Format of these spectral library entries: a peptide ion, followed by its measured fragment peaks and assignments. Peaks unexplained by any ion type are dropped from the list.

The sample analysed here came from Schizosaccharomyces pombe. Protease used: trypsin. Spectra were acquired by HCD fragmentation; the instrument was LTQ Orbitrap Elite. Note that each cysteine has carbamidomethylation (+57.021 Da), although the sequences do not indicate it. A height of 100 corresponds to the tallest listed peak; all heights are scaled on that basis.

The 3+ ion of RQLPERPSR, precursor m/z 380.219
1. 175.120[12%] y1
2. 180.106[12%] y3^2
3. 249.642[7%] y4-NH3^2
4. 258.156[32%] y4^2
5. 285.168[22%] b2
6. 359.204[38%] y3
7. 362.691[14%] y6-NH3^2
8. 374.216[15%] parent-H2O^3
9. 374.546[100%] parent-NH3^3
10. 390.725[28%] b6^2
11. 398.251[30%] b3
12. 474.264[10%] b8-NH3^2
13. 482.775[15%] b8^2
14. 483.269[8%] y8-NH3^2
15. 491.775[49%] y8^2
16. 498.281[8%] y4-NH3
17. 624.347[15%] b5
18. 627.323[13%] y5-NH3
19. 724.370[14%] y6-NH3
How sure: 0.98

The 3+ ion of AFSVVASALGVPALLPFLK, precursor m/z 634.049
1. 120.081[7%] immonium F
2. 129.103[2%] y1-H2O
3. 141.103[5%] int PA-CO
4. 147.112[2%] y1
5. 169.098[7%] int PA
6. 191.118[16%] a2
7. 219.112[8%] b2
8. 282.182[5%] int PAL
9. 288.135[5%] b3-H2O
10. 306.147[4%] b3
11. 387.204[4%] b4-H2O
12. 395.266[3%] int PALL
13. 405.216[5%] b4
14. 449.790[89%] y8^2
15. 504.321[21%] y4
16. 557.304[2%] b6-H2O
17. 617.403[8%] y5
18. 644.339[4%] b7-H2O
19. 662.350[3%] b7
20. 715.373[9%] b8-H2O
21. 730.487[12%] y6
22. 733.387[7%] b8
23. 801.520[8%] y7
24. 846.472[4%] b9
25. 885.483[12%] b10-H2O
26. 898.574[100%] y8
27. 903.497[12%] b10
28. 1002.558[7%] b11
29. 1054.671[9%] y10
How sure: 0.99

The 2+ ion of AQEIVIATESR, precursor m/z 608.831
1. 172.108[4%] a2
2. 183.076[24%] b2-NH3
3. 200.103[68%] b2
4. 213.159[2%] int IV
5. 215.138[4%] int EI-CO
6. 243.133[4%] int EI
7. 258.108[5%] int QE
8. 262.151[6%] y2
9. 312.119[7%] b3-NH3
10. 324.192[2%] int EIV-H2O
11. 329.145[70%] b3
12. 342.202[3%] int EIV
13. 371.191[2%] int QEI
14. 391.192[5%] y3
15. 414.234[8%] a4
16. 424.218[1%] b4-H2O
17. 425.200[4%] b4-NH3
18. 442.230[28%] b4
19. 492.241[17%] y4
20. 524.273[3%] b5-NH3
21. 541.299[18%] b5
22. 545.268[2%] y5-H2O
23. 563.278[44%] y5
24. 564.307[7%] y10-H2O^2
25. 573.312[3%] y10^2
26. 599.821[2%] parent-H2O^2
27. 600.316[3%] parent-NH3^2
28. 654.382[5%] b6
29. 676.362[85%] y6
30. 725.422[2%] b7
31. 775.430[100%] y7
32. 888.514[48%] y8
33. 999.549[4%] y9-H2O
34. 1017.557[100%] y9
35. 1128.589[5%] y10-NH3
How sure: 0.99

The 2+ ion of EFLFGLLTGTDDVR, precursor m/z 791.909
1. 120.081[11%] immonium F
2. 175.119[4%] y1
3. 233.164[6%] int FL-CO
4. 249.123[28%] a2
5. 259.108[8%] b2-H2O
6. 261.160[7%] int FL
7. 274.187[25%] y2
8. 277.118[78%] b2
9. 318.180[11%] int LFG
10. 372.191[17%] b3-H2O
11. 389.213[5%] y3
12. 390.202[45%] b3
13. 431.264[6%] int LFGL
14. 504.245[4%] y4
15. 509.275[5%] a4
16. 519.260[9%] b4-H2O
17. 537.268[5%] b4
18. 566.298[7%] a5
19. 576.281[21%] b5-H2O
20. 588.307[4%] y11-H2O^2
21. 594.292[14%] b5
22. 597.311[5%] y11^2
23. 644.847[3%] y12-H2O^2
24. 653.852[5%] y12^2
25. 662.307[52%] y6
26. 679.380[10%] a6
27. 689.366[9%] b6-H2O
28. 707.376[18%] b6
29. 745.344[3%] y7-H2O
30. 763.357[97%] y7
31. 782.906[4%] parent-H2O^2
32. 802.453[3%] b7-H2O
33. 820.462[7%] b7
34. 858.431[4%] y8-H2O
35. 876.441[90%] y8
36. 903.497[4%] b8-H2O
37. 921.507[3%] b8
38. 989.524[25%] y9
39. 1028.535[4%] y10-H2O
40. 1046.546[100%] y10
41. 1175.598[2%] y11-H2O
42. 1193.615[68%] y11
43. 1306.700[14%] y12
How sure: 0.99